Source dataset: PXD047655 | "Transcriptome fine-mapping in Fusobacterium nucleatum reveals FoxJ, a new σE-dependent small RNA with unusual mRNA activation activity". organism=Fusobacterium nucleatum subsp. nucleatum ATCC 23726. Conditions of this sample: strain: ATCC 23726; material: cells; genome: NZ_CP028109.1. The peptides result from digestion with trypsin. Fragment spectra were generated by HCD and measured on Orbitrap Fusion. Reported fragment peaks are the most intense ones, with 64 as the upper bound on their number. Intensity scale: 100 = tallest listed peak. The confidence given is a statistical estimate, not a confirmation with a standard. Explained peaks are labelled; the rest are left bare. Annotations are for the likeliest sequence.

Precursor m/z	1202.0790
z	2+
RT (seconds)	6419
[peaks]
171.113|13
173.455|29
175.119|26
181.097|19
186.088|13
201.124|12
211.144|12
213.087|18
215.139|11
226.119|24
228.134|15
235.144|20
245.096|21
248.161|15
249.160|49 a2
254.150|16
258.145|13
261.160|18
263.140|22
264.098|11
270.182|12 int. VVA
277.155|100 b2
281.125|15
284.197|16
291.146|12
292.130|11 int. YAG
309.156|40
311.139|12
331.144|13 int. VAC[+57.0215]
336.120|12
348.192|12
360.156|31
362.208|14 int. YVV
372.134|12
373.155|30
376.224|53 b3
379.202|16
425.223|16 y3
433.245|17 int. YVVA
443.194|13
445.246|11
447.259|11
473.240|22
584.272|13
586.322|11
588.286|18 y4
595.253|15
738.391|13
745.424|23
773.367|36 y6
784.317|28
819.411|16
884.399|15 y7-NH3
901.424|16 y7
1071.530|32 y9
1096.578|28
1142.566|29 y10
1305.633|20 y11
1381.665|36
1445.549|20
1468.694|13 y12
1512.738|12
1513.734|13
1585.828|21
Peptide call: IYVVAC[+57.0215]GTAYYAGLQGQYFMK
Confidence in the match: very strong
Formula: C112H163N25O30S2 | Explained intensity: 36% | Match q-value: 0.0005 | Measured neutral mass: 2402.143 Da